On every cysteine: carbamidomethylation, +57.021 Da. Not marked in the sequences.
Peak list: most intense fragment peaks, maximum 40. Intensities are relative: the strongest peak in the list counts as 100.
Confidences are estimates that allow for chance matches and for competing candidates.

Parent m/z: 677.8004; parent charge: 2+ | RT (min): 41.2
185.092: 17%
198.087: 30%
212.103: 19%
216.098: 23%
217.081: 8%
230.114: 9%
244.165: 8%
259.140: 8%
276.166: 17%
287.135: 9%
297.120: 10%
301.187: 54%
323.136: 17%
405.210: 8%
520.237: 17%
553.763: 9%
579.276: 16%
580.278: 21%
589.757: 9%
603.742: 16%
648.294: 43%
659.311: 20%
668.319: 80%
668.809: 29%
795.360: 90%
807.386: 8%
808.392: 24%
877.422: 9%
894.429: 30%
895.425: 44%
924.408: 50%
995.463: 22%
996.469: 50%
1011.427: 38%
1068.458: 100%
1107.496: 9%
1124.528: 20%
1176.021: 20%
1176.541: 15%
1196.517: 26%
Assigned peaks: 198.087 = b3-18, 216.098 = b3, 217.081 = internal SE, 259.140 = y2-17, 276.166 = y2, 287.135 = b4, 405.210 = y3, 520.237 = y4, 589.757 = y11-18(2+), 648.294 = y5, 795.360 = y6, 924.408 = y7, 1011.427 = y8, 1068.458 = y9, 1196.517 = y11
Best hit: ASGAGSEFQDQ(+0.98)TR
Confidence in the match: 99%
Mass error: +4.8 ppm | Explained intensity: 45% | Protein: Nucleolar MIF4G domain-containing protein 1 (NOM1, Q5C9Z4) | Residues: 532-544 | Taxon: Homo sapiens | Residues the ladder does not order: A1-S2, T12-R13
Another precursor seems to contribute: QTQTSEVYDGPK, charge 2, m/z 676.82; its peaks: 230.114 = b2, 244.165 = y2, 301.187 = y3, 579.276 = y5, 807.386 = y7, 995.463 = y9

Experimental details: Organism: Homo sapiens. Sample details: run type: fraction series; material: cell lysate tryptic digest; method: 2D SCX-RP UHPLC-MS/MS, long gradients; fraction: SCX 10 mM salt step. The protease used was trypsin. Fragmentation technique: HCD.